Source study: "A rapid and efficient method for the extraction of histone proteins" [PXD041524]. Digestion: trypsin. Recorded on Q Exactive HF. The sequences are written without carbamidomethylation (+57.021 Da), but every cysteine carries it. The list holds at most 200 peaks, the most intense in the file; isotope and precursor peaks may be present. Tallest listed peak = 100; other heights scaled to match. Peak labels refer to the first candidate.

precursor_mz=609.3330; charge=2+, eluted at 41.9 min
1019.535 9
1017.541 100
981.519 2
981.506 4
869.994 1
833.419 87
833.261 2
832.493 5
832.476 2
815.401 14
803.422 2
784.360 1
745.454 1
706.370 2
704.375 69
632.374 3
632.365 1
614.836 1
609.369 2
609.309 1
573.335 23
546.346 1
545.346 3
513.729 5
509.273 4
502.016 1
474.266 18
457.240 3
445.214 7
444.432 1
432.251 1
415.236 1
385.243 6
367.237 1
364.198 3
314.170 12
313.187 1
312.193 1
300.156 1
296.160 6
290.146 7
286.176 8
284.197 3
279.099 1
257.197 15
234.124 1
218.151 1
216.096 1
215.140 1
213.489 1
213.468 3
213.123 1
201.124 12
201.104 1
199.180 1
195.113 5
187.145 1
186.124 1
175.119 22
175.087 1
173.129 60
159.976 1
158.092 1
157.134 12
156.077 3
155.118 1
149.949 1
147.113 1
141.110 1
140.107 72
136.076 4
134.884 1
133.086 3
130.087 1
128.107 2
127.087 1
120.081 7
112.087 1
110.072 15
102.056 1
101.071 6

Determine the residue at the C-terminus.
Arginine [R].

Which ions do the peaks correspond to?
m/z 175.119: y1
m/z 290.146: y2
m/z 474.266: y3
m/z 573.335: y4
m/z 704.375: y5
m/z 833.419: y6
m/z 1017.541: y7
m/z 509.273: y7(2+)
m/z 201.124: b2
m/z 385.243: b3
m/z 158.092: y1-NH3
m/z 457.240: y3-NH3
m/z 815.401: y6-H2O
m/z 367.237: b3-H2O
m/z 173.129: a2
m/z 284.197: VK(prop) internal
m/z 286.176: K(prop)E-CO internal
m/z 296.160: K(prop)E-H2O internal
m/z 300.156: K(prop)D internal
m/z 314.170: K(prop)E internal
m/z 415.236: MVK(prop) internal
m/z 445.214: K(prop)EM internal
m/z 102.056: imm. E
m/z 112.087: imm. R-NH3

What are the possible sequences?
TVK(prop)EMVK(prop)DR
Conf.: fairly confident, 90%
Lower-ranked matches: none found

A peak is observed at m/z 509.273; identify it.
The signal at m/z 509.273 corresponds to y7(2+), namely the last 7 residues (KEMVKDR), charge 2+.

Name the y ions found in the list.
y1, y2, y3, y4, y5, y6 and y7.

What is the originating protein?
DNA-directed RNA polymerases I, II, and III subunit RPABC1 (RPB5, P20434), residues 18 to 26.